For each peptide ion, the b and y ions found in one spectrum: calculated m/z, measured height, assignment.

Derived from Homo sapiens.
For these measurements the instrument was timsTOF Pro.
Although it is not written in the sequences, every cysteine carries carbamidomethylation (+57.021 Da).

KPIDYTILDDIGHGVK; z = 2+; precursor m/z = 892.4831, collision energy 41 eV
m/z = 246.181, h = 0.30, annotation = y2
m/z = 303.203, h = 0.96, annotation = y3
m/z = 339.239, h = 0.45, annotation = b3
m/z = 440.262, h = 1.00, annotation = y4
m/z = 454.266, h = 0.92, annotation = b4
m/z = 497.283, h = 0.50, annotation = y5
m/z = 610.367, h = 0.87, annotation = y6
m/z = 617.329, h = 0.79, annotation = b5
m/z = 718.377, h = 0.49, annotation = b6
m/z = 725.394, h = 0.43, annotation = y7
m/z = 831.461, h = 0.70, annotation = b7
m/z = 840.421, h = 0.48, annotation = y8
m/z = 944.545, h = 0.37, annotation = b8
m/z = 953.505, h = 0.81, annotation = y9
m/z = 1066.589, h = 0.48, annotation = y10
m/z = 1167.637, h = 0.30, annotation = y11
m/z = 1174.599, h = 0.31, annotation = b10
m/z = 1330.700, h = 0.74, annotation = y12
m/z = 1445.727, h = 0.14, annotation = y13
m/z = 1655.864, h = 0.52, annotation = y15

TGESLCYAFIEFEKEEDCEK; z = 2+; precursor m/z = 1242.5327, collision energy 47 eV
m/z = 436.186, h = 1.00, annotation = y3
m/z = 551.213, h = 0.75, annotation = y4
m/z = 648.266, h = 0.11, annotation = b6
m/z = 809.298, h = 0.13, annotation = y6
m/z = 882.366, h = 0.34, annotation = b8
m/z = 937.393, h = 0.25, annotation = y7
m/z = 1066.436, h = 0.54, annotation = y8
m/z = 1213.504, h = 0.13, annotation = y9
m/z = 1342.547, h = 0.28, annotation = y10
m/z = 1602.699, h = 0.60, annotation = y12

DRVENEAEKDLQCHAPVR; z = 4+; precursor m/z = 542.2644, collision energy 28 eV
m/z = 290.172, h = 0.14, annotation = y5^2+
m/z = 370.187, h = 0.25, annotation = y6^2+
m/z = 371.204, h = 0.28, annotation = b3
m/z = 371.240, h = 0.46, annotation = y3
m/z = 442.277, h = 0.37, annotation = y4
m/z = 490.758, h = 0.46, annotation = y8^2+
m/z = 500.246, h = 0.43, annotation = b4
m/z = 536.257, h = 0.05, annotation = b9^2+
m/z = 579.336, h = 0.07, annotation = y5
m/z = 593.770, h = 0.35, annotation = b10^2+
m/z = 612.319, h = 0.25, annotation = y10^2+
m/z = 614.289, h = 1.00, annotation = b5
m/z = 650.312, h = 0.70, annotation = b11^2+
m/z = 676.841, h = 0.32, annotation = y11^2+
m/z = 712.359, h = 0.47, annotation = y12^2+
m/z = 714.342, h = 0.26, annotation = b12^2+
m/z = 739.367, h = 0.35, annotation = y6
m/z = 743.332, h = 0.33, annotation = b6
m/z = 794.357, h = 0.26, annotation = b13^2+
m/z = 814.369, h = 0.24, annotation = b7
m/z = 867.425, h = 0.18, annotation = y7
m/z = 898.405, h = 0.19, annotation = b15^2+
m/z = 943.412, h = 0.14, annotation = b8
m/z = 980.509, h = 0.26, annotation = y8
m/z = 1071.506, h = 0.39, annotation = b9
m/z = 1095.536, h = 0.21, annotation = y9

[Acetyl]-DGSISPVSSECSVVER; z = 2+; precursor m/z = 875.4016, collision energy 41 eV
m/z = 302.098, h = 0.80, annotation = b3
m/z = 502.214, h = 1.00, annotation = b5
m/z = 599.267, h = 0.58, annotation = b6
m/z = 698.336, h = 0.79, annotation = b7
m/z = 1151.536, h = 0.77, annotation = y10
m/z = 1248.589, h = 0.44, annotation = y11
m/z = 1347.573, h = 0.79, annotation = b13

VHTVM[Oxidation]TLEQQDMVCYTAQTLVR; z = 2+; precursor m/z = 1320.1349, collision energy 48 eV
m/z = 338.182, h = 0.35, annotation = b3
m/z = 437.251, h = 0.18, annotation = b4
m/z = 488.319, h = 1.00, annotation = y4
m/z = 584.286, h = 0.18, annotation = b5
m/z = 685.334, h = 0.73, annotation = b6
m/z = 687.415, h = 0.24, annotation = y6
m/z = 788.462, h = 0.56, annotation = y7
m/z = 798.418, h = 0.16, annotation = b7

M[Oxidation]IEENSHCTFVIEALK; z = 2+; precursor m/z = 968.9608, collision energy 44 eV
m/z = 331.234, h = 1.00, annotation = y3
m/z = 390.169, h = 0.84, annotation = b3
m/z = 460.277, h = 0.38, annotation = y4
m/z = 519.212, h = 0.16, annotation = b4
m/z = 573.361, h = 0.82, annotation = y5
m/z = 672.429, h = 0.84, annotation = y6
m/z = 1080.576, h = 0.48, annotation = y9
m/z = 1304.667, h = 0.46, annotation = y11

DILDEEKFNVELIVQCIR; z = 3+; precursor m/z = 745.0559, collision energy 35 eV
m/z = 229.118, h = 0.34, annotation = b2
m/z = 288.203, h = 0.48, annotation = y2
m/z = 338.184, h = 0.51, annotation = y5^2+
m/z = 394.726, h = 0.23, annotation = y6^2+
m/z = 448.234, h = 0.34, annotation = y3
m/z = 457.229, h = 0.45, annotation = b4
m/z = 552.764, h = 0.45, annotation = b9^2+
m/z = 576.292, h = 1.00, annotation = y4
m/z = 586.272, h = 0.46, annotation = b5
m/z = 602.298, h = 0.56, annotation = b10^2+
m/z = 666.820, h = 0.31, annotation = b11^2+
m/z = 675.361, h = 0.79, annotation = y5
m/z = 723.362, h = 0.52, annotation = b12^2+
m/z = 788.445, h = 0.45, annotation = y6
m/z = 829.438, h = 0.46, annotation = b14^2+
m/z = 901.529, h = 0.67, annotation = y7
m/z = 946.483, h = 0.41, annotation = y15^2+
m/z = 973.482, h = 0.35, annotation = b16^2+
m/z = 1003.025, h = 0.36, annotation = y16^2+
m/z = 1030.571, h = 0.19, annotation = y8
m/z = 1104.521, h = 0.34, annotation = b9
m/z = 1243.683, h = 0.16, annotation = y10
m/z = 1332.632, h = 0.19, annotation = b11
m/z = 1445.716, h = 0.23, annotation = b12

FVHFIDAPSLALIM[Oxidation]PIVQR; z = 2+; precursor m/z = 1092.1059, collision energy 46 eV
m/z = 384.203, h = 0.96, annotation = b3
m/z = 531.271, h = 0.47, annotation = b4
m/z = 612.383, h = 0.60, annotation = y5
m/z = 644.355, h = 0.73, annotation = b5
m/z = 759.382, h = 0.12, annotation = b6
m/z = 759.418, h = 0.58, annotation = y6
m/z = 830.420, h = 1.00, annotation = b7
m/z = 872.502, h = 0.36, annotation = y7
m/z = 927.472, h = 0.30, annotation = b8
m/z = 1014.504, h = 0.12, annotation = b9
m/z = 1056.623, h = 0.10, annotation = y9
m/z = 1169.708, h = 0.43, annotation = y10
m/z = 1353.792, h = 0.44, annotation = y12
m/z = 1424.794, h = 0.10, annotation = b13
m/z = 1424.829, h = 0.12, annotation = y13
m/z = 1539.856, h = 0.39, annotation = y14
m/z = 1571.829, h = 0.13, annotation = b14

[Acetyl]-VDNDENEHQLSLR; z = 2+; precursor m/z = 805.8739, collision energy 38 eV
m/z = 257.113, h = 0.23, annotation = b2
m/z = 288.203, h = 0.23, annotation = y2
m/z = 371.156, h = 0.32, annotation = b3
m/z = 375.235, h = 0.74, annotation = y3
m/z = 486.183, h = 0.44, annotation = b4
m/z = 488.319, h = 1.00, annotation = y4
m/z = 615.226, h = 0.34, annotation = b5
m/z = 616.378, h = 0.70, annotation = y5
m/z = 729.269, h = 0.38, annotation = b6
m/z = 753.437, h = 0.48, annotation = y6
m/z = 858.311, h = 0.45, annotation = b7
m/z = 882.479, h = 0.37, annotation = y7
m/z = 995.370, h = 0.78, annotation = b8
m/z = 996.522, h = 0.57, annotation = y8
m/z = 1123.429, h = 0.19, annotation = b9
m/z = 1125.565, h = 0.21, annotation = y9
m/z = 1236.513, h = 0.62, annotation = b10
m/z = 1240.592, h = 0.17, annotation = y10
m/z = 1354.635, h = 0.48, annotation = y11
m/z = 1436.629, h = 0.42, annotation = b12
m/z = 1469.661, h = 0.18, annotation = y12

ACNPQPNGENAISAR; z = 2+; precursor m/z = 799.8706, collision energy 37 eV
m/z = 232.075, h = 0.83, annotation = b2
m/z = 333.188, h = 0.55, annotation = y3
m/z = 443.171, h = 1.00, annotation = b4
m/z = 571.229, h = 0.77, annotation = b5
m/z = 760.395, h = 0.60, annotation = y7
m/z = 817.416, h = 0.61, annotation = y8
m/z = 1028.512, h = 0.70, annotation = y10
m/z = 1253.623, h = 0.48, annotation = y12

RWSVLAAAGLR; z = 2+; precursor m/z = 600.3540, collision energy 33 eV
m/z = 343.188, h = 0.36, annotation = b2
m/z = 345.224, h = 0.30, annotation = y3
m/z = 430.220, h = 0.43, annotation = b3
m/z = 487.299, h = 0.46, annotation = y5
m/z = 642.372, h = 1.00, annotation = b5
m/z = 671.420, h = 0.56, annotation = y7
m/z = 713.409, h = 0.51, annotation = b6
m/z = 770.488, h = 0.48, annotation = y8
m/z = 784.446, h = 0.11, annotation = b7
m/z = 855.484, h = 0.43, annotation = b8
m/z = 857.520, h = 0.44, annotation = y9
m/z = 912.505, h = 0.39, annotation = b9
m/z = 1025.589, h = 0.25, annotation = b10
m/z = 1043.600, h = 0.51, annotation = y10

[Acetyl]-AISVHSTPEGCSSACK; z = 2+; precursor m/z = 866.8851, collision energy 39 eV
m/z = 307.143, h = 0.58, annotation = y2
m/z = 314.171, h = 0.60, annotation = b3
m/z = 378.181, h = 0.63, annotation = y3
m/z = 413.239, h = 0.72, annotation = b4
m/z = 465.213, h = 0.84, annotation = y4
m/z = 550.298, h = 0.74, annotation = b5
m/z = 552.245, h = 0.60, annotation = y5
m/z = 637.330, h = 0.51, annotation = b6
m/z = 712.275, h = 0.12, annotation = y6
m/z = 738.378, h = 0.93, annotation = b7
m/z = 769.297, h = 0.14, annotation = y7
m/z = 898.339, h = 0.88, annotation = y8
m/z = 964.473, h = 0.53, annotation = b9
m/z = 995.392, h = 1.00, annotation = y9
m/z = 1096.440, h = 0.73, annotation = y10
m/z = 1183.472, h = 0.79, annotation = y11
m/z = 1320.531, h = 0.42, annotation = y12
m/z = 1506.631, h = 0.35, annotation = y14

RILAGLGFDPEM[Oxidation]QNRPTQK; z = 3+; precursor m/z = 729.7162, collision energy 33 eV
m/z = 275.171, h = 0.10, annotation = y2
m/z = 341.224, h = 0.09, annotation = b7^2+
m/z = 372.212, h = 0.16, annotation = y6^2+
m/z = 376.219, h = 0.12, annotation = y3
m/z = 383.277, h = 0.15, annotation = b3
m/z = 454.314, h = 0.10, annotation = b4
m/z = 472.272, h = 0.11, annotation = b9^2+
m/z = 473.272, h = 0.07, annotation = y4
m/z = 509.759, h = 0.40, annotation = y8^2+
m/z = 511.335, h = 0.15, annotation = b5
m/z = 520.798, h = 0.12, annotation = b10^2+
m/z = 574.280, h = 0.19, annotation = y9^2+
m/z = 585.319, h = 0.20, annotation = b11^2+
m/z = 622.806, h = 1.00, annotation = y10^2+
m/z = 624.419, h = 0.13, annotation = b6
m/z = 629.373, h = 0.04, annotation = y5
m/z = 658.837, h = 0.15, annotation = b12^2+
m/z = 680.320, h = 0.17, annotation = y11^2+
m/z = 681.441, h = 0.16, annotation = b7
m/z = 743.416, h = 0.13, annotation = y6
m/z = 782.365, h = 0.08, annotation = y13^2+
m/z = 828.509, h = 0.05, annotation = b8
m/z = 857.938, h = 0.25, annotation = b15^2+
m/z = 871.474, h = 0.10, annotation = y7
m/z = 906.465, h = 0.09, annotation = b16^2+
m/z = 943.536, h = 0.34, annotation = b9
m/z = 956.989, h = 0.10, annotation = b17^2+
m/z = 959.478, h = 0.15, annotation = y17^2+
m/z = 1016.020, h = 0.04, annotation = y18^2+
m/z = 1018.510, h = 0.06, annotation = y8
m/z = 1021.018, h = 0.13, annotation = b18^2+
m/z = 1147.552, h = 0.08, annotation = y9
m/z = 1169.631, h = 0.12, annotation = b11
m/z = 1244.605, h = 0.08, annotation = y10
m/z = 1506.701, h = 0.09, annotation = y12

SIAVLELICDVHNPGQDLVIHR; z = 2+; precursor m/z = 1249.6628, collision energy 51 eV
m/z = 201.123, h = 0.11, annotation = b2
m/z = 272.160, h = 1.00, annotation = b3
m/z = 312.178, h = 0.92, annotation = y2
m/z = 371.229, h = 1.00, annotation = b4
m/z = 425.262, h = 0.64, annotation = y3
m/z = 484.313, h = 0.59, annotation = b5
m/z = 524.330, h = 0.72, annotation = y4
m/z = 613.356, h = 0.78, annotation = b6
m/z = 637.414, h = 0.73, annotation = y5
m/z = 752.441, h = 0.51, annotation = y6
m/z = 839.524, h = 0.71, annotation = b8
m/z = 880.500, h = 0.56, annotation = y7
m/z = 937.521, h = 0.52, annotation = y8
m/z = 1034.574, h = 0.39, annotation = y9
m/z = 1114.581, h = 0.53, annotation = b10
m/z = 1148.617, h = 0.34, annotation = y10
m/z = 1285.676, h = 0.37, annotation = y11
m/z = 1350.709, h = 0.24, annotation = b12
m/z = 1384.744, h = 0.61, annotation = y12
m/z = 1464.752, h = 0.39, annotation = b13